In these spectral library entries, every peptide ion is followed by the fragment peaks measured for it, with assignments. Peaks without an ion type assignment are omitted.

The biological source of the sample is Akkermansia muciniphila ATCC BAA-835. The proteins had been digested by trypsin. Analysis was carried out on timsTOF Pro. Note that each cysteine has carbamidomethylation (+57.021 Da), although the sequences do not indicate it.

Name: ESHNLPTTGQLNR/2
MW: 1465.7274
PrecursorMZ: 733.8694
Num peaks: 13
354.142 2 b3
440.186 2 a4
450.171 2 b4-H2O
468.183 3 b4
553.271 3 a5
563.257 2 b5-H2O
581.266 11 b5
688.372 1 y6
886.473 13 y8
999.558 2 y9
1250.661 9 y11
1337.684 2 y12
1466.731 100 precursor
Assignment confidence: very strong

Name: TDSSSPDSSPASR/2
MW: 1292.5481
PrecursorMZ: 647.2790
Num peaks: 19
217.083 6 b2
430.242 14 y4
443.211 2 y9-H2O++
443.704 2 y9-NH3++
450.182 7 a5
452.217 10 y9++
460.169 11 b5-H2O
478.178 5 b5
517.264 5 y5
539.238 4 y11++
604.302 8 y6
638.274 15 precursor-H2O++
690.259 4 b7
719.322 5 y7
816.382 63 y8
903.414 16 y9
990.440 9 y10
1077.485 11 y11
1293.547 100 precursor
Assignment confidence: very strong

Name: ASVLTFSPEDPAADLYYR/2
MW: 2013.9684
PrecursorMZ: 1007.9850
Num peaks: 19
240.132 3 b3-H2O
258.144 9 b3
338.179 2 y2
353.214 3 b4-H2O
371.229 3 b4
454.265 14 b5-H2O
472.275 9 b5
501.239 8 y3
601.331 37 b6-H2O
614.327 5 y4
619.340 15 b6
688.362 24 b7-H2O
706.374 27 b7
729.354 2 y5
879.420 5 y15++
968.476 14 y8
1047.494 2 b10
1396.631 4 y12
2014.968 100 precursor
Assignment confidence: very strong